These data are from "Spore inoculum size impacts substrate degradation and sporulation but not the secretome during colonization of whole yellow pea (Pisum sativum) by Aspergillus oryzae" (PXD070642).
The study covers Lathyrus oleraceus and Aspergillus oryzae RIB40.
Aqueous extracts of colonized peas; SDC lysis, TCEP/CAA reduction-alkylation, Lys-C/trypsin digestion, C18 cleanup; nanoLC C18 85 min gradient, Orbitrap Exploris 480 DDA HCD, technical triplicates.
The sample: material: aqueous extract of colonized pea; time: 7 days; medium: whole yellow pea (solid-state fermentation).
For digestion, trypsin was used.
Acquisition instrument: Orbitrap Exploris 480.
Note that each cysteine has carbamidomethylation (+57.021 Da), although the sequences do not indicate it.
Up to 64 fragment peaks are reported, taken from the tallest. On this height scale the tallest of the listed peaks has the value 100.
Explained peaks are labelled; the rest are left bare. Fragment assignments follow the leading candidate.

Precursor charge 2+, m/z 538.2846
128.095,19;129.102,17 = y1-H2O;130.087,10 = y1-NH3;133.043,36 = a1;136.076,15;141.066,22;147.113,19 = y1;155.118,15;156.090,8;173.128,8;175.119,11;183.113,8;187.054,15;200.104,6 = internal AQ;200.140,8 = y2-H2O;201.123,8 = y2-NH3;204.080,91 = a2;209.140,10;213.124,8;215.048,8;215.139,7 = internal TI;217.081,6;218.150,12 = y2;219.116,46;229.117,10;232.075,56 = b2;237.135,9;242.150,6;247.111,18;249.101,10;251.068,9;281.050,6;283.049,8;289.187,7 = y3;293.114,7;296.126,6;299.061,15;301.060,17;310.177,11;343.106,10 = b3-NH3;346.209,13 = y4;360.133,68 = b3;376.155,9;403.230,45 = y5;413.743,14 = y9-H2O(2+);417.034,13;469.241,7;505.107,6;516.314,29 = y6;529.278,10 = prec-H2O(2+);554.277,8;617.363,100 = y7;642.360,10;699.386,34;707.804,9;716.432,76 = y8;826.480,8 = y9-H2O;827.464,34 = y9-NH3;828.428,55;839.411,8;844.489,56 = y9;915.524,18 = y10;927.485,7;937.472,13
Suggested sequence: CAQVTIGGAAK [very high]
Modifications: only the fixed ones
Calculated monoisotopic mass: 1074.5492 Da
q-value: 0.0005
Source protein: DNA, SC023 (AO090023000525, Q2UHA2)
Precursor neutral mass: 1074.555 Da
Termini: one end was not made by the enzyme